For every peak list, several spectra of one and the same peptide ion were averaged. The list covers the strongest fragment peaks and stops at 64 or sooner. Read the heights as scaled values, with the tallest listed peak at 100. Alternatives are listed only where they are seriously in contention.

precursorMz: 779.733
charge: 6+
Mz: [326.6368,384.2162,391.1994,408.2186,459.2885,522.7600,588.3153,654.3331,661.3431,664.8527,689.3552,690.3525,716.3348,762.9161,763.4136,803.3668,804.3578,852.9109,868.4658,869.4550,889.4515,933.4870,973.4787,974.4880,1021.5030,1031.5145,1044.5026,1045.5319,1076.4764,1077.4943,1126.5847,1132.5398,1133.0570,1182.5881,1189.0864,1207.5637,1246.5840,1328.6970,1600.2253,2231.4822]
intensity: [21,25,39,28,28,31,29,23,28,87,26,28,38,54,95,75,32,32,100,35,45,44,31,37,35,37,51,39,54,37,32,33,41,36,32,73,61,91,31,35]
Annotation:
y12 1328.70
y12²⁺ 664.85
y14²⁺ +PV 762.92
b6 716.33
b7 +S 803.37
b9 +IG 973.48
b10 +A 1044.50
b10²⁺ 522.76
b11 +Y 1207.56
b21²⁺ 1132.54
b22²⁺ +L 1189.09
y8-H2O 868.47
y8-NH3 869.46
AGVY internal 391.20
y14²⁺ isotope 763.41
b7 isotope 804.36
b9 isotope 974.49
b21²⁺ isotope 1133.06
Sequences that fit:
* MREIADSIGAYLFVDM(ox)AHVAGLVAAGVYPN(deam)PVPHAHVVTTTTHK [0.60]

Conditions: The sample was taken from Escherichia coli. Fragmentation: HCD.